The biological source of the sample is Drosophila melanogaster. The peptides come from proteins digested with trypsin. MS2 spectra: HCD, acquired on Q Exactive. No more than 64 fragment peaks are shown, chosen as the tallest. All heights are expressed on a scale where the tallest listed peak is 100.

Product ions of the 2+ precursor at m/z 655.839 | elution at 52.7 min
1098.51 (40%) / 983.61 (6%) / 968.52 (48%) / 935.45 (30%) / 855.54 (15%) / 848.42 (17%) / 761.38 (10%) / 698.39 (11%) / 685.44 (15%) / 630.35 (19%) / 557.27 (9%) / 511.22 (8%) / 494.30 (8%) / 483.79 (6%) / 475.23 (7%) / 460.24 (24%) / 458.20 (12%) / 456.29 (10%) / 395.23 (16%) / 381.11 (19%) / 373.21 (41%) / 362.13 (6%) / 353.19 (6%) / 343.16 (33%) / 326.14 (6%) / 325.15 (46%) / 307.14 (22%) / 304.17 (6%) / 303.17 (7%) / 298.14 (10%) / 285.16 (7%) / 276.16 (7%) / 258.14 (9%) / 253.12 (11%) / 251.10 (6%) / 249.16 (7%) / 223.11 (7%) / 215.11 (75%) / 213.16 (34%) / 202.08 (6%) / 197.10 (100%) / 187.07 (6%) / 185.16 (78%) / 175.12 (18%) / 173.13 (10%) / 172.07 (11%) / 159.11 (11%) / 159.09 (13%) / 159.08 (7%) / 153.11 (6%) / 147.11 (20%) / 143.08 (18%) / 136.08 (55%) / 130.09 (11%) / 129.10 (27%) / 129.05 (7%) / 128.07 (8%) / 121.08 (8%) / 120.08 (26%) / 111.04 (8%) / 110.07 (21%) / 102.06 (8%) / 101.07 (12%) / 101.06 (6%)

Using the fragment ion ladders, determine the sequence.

With m/z 655.839 and charge 2+, the precursor has a neutral mass of 1309.663 Da.

y series, read from the C-terminus, beginning at water plus a proton (19.018):
y1 147.11: +128.09 = K
y2 276.16: +129.05 = E
y3 373.21: +97.05 = P
y4 460.24: +87.03 = S
y6 630.35: +170.11 = a gap (could be A + V, or G + L/I, in either order)
y7 761.38: +131.03 = M
y8 848.42: +87.04 = S
y9 935.45: +87.03 = S
y10 1098.51: +163.06 = Y
From the end of the y ladder to the whole peptide (MH+): 212.16 = a gap (could be L/I + V, in either order)

What the steps support is [212.16]YSSM[170.11]SPEK; they leave the rest open.

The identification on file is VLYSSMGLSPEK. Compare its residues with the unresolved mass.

- VL: calculated 212.152, observed 212.16
- GL: calculated 170.106, observed 170.11
Peptide mass: 1309.659 Da (calculated).

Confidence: 0.99
Marked peaks: 102.06 imm(E), 129.10 y(1)-H2O, 130.09 y(1)-NH3, 136.08 imm(Y), 147.11 y(1), 185.16 a(2), 213.16 b(2), 258.14 y(2)-H2O, 276.16 y(2), 373.21 y(3), 460.24 y(4), 630.35 y(6), 761.38 y(7), 848.42 y(8), 935.45 y(9), 1098.51 y(10)